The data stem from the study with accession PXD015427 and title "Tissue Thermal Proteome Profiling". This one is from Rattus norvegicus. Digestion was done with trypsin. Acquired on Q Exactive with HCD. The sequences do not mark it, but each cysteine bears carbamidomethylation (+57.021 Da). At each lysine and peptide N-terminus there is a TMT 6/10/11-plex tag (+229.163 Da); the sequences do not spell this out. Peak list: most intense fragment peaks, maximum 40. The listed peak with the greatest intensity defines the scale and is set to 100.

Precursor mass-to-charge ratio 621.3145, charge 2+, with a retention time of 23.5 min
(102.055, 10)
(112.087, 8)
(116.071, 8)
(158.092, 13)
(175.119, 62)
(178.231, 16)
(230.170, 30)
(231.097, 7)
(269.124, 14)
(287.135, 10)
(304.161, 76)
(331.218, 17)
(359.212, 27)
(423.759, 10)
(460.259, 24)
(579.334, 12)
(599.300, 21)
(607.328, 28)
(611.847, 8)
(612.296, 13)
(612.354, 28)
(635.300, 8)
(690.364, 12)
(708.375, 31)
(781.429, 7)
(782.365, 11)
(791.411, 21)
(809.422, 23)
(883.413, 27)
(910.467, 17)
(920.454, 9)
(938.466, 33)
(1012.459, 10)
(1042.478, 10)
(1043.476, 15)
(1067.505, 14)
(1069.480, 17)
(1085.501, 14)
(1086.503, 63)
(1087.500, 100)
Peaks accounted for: y1 = 175.12, y2 = 304.16, y5 = 635.30, y6 = 782.37, y7 = 883.41, b1 = 359.21, b2 = 460.26, b3 = 607.33, b4 = 708.38, b5 = 809.42, b6 = 938.47, b7 = 1067.51, y1-NH3 = 158.09, y2-NH3 = 287.14, b4-H2O = 690.36, b5-H2O = 791.41, b6-H2O = 920.45, a1 = 331.22, a3 = 579.33, a5 = 781.43, a6 = 910.47, TE internal = 231.10, imm. E = 102.06, imm. R-NH3 = 112.09, whole tag = 230.17
Ranked matches:
* ETFTTEER (prob. 99%)
Modified residues: only the fixed ones
Precursor mass error: +0.5 ppm
Share of listed intensity explained: 61%
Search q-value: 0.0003
Protein match: 2-oxoadipate dehydrogenase complex component E1 (Dhtkd1, Q4KLP0)
Taxon: Rattus norvegicus
Observed mass: 1240.614 Da